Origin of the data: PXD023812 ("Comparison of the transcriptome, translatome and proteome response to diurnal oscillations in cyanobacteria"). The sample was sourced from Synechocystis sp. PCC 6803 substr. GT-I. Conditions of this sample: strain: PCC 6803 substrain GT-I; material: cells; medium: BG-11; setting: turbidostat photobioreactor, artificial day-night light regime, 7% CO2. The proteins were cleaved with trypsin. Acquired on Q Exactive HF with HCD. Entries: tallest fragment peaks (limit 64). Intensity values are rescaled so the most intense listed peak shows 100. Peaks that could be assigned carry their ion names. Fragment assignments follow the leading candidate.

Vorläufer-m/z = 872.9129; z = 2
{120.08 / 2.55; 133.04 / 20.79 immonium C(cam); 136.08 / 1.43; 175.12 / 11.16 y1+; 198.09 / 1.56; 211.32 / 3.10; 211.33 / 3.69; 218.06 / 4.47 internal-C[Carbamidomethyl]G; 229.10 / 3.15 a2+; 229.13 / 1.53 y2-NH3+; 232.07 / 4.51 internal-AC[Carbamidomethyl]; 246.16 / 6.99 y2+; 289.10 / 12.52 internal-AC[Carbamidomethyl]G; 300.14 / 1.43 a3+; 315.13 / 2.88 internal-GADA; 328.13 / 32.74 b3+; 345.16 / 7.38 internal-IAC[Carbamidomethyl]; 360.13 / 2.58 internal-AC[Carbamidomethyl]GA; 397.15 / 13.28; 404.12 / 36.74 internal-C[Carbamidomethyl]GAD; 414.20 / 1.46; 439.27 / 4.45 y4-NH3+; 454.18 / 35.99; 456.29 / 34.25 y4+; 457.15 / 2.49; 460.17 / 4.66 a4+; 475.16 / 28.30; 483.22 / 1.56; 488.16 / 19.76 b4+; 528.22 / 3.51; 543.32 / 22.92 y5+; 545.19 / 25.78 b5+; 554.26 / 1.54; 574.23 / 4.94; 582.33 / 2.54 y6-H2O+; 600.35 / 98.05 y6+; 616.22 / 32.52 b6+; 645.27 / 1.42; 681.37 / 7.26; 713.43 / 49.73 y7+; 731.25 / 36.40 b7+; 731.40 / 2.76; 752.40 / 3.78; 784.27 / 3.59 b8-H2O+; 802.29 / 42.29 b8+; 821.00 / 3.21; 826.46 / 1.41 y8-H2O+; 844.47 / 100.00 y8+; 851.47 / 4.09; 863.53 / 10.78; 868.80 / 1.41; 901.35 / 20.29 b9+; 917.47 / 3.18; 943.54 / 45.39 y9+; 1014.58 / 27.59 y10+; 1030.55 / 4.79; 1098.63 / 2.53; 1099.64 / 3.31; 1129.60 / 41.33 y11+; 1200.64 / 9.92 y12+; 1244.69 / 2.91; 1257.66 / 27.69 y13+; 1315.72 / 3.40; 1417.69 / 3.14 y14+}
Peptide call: C[Pyro-carbamidomethyl]IAC[Carbamidomethyl]GADAVMIGSPIAR
Est. probability: 0.70
Competing matches: another sequence or form - 0.30